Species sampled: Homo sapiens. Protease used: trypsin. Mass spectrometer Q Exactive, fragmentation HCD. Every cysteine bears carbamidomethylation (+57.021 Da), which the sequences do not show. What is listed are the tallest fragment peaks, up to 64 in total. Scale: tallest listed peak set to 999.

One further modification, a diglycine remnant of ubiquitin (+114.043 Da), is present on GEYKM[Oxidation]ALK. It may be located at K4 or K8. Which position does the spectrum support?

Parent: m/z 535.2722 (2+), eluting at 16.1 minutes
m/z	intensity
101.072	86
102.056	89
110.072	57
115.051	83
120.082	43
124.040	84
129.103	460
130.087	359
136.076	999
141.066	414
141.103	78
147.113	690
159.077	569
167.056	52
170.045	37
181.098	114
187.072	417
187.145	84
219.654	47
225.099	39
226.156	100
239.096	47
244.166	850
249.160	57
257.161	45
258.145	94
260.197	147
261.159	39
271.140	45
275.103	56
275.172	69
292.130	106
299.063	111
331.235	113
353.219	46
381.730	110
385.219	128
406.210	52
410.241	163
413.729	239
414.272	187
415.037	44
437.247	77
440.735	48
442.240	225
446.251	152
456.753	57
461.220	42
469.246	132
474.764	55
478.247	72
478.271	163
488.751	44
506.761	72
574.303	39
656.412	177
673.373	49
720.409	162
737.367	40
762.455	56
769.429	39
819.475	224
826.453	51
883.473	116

Agreement with y1 at 147.113, y2 at 260.197 and y4 at 478.271 is found for K4 but not for K8. Site = K4; peptide = GEYK[GG]M[Oxidation]ALK.

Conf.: high, 99%
Assignments: imm. E 102.056; y1-H2O 129.103; y1-NH3 130.087; imm. Y 136.076; y1 147.113; a2 159.077; b2 187.072; y2 260.197; y3 331.235; int YK[GG] 406.210; y6-CH4SO++ 410.241; y4-CH4SO 414.272; y6++ 442.240; int K[GG]M[Oxidation]A 461.220; y7-CH4SO++ 474.764; y4 478.271; y7++ 506.761; int K[GG]M[Oxidation]AL 574.303; y5-CH4SO 656.412; y5 720.409; y6-CH4SO 819.475; y6 883.473